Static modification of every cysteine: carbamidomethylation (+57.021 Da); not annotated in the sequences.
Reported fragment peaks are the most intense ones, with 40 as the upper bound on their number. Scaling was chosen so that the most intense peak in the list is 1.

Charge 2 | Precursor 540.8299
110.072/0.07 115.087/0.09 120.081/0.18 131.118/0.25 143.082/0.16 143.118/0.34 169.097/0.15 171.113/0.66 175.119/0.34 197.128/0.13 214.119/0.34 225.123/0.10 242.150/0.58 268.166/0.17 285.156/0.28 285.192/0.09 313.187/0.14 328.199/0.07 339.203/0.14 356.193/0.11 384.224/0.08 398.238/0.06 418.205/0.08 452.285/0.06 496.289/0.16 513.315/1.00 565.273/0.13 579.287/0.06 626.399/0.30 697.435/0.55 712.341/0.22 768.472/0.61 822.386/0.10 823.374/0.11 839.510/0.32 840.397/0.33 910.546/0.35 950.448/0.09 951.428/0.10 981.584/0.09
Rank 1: VAAAAALPAVAR - 0.99
Theoretical neutral mass: 1079.6451 Da
Precursor mass error: +0.1 ppm
Intensity explained: 76%
Backbone bonds with an ion: 8 of 11
Peak labels:
int(AA-CO): 115.087
int(AA): 143.082
a2: 143.118
int(PA): 169.097
b2: 171.113
y1: 175.119
int(AAA): 214.119
b3: 242.150
int(PAV): 268.166
int(AAAA): 285.156
a4: 285.192
b4: 313.187
y3-NH3: 328.199
int(PAVA): 339.203
b5: 384.224
y5-NH3: 496.289
y5: 513.315
y6: 626.399
y7: 697.435
y8: 768.472
y9: 839.510
y10: 910.546
y11: 981.584

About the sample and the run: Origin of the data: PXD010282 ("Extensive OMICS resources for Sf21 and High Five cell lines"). The study covers Spodoptera frugiperda and Trichoplusia ni. Conditions of this sample: strain: Sf21; material: cells; extract: tryptic peptides, high pH reversed-phase prefractionated; method: MaxQuant Andromeda peak list, HCD FTMS. Proteins were proteolysed with trypsin. Fragments with a clear isotope pattern were recalculated as singly charged ions.